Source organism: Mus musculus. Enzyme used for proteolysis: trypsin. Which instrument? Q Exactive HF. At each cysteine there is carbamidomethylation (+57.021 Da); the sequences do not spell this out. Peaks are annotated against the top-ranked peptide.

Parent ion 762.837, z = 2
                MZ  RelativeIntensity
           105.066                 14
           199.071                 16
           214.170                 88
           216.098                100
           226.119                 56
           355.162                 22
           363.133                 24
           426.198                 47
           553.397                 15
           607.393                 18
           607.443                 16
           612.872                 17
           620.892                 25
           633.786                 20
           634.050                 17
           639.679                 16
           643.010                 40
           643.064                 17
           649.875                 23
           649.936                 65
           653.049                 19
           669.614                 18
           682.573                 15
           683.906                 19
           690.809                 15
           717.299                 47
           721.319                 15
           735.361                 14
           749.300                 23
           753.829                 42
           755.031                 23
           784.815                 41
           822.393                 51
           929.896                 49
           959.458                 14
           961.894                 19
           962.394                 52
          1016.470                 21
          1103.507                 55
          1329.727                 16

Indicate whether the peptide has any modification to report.
No reportable modification.

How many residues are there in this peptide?
15 residues long.

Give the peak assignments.
y12^2 = 633.786, y13^2 = 690.809, y7 = 735.361, p-18^2 = 753.829, y8 = 822.393, y9 = 959.458, y10 = 1016.470, y11 = 1103.507

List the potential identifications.
SGNYSGHSEGISSSR
Confidence in the match: 99%
Not ruled out: none found

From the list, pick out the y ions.
y7, y8, y9, y10, y11, y12 and y13.

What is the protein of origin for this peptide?
Rho GTPase-activating protein 21 (Arhgap21, Q6DFV3), residues 343 to 357.

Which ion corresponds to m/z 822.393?
At m/z 822.393 the ion is y8, which denotes the last 8 residues (SEGISSSR), charge 1+.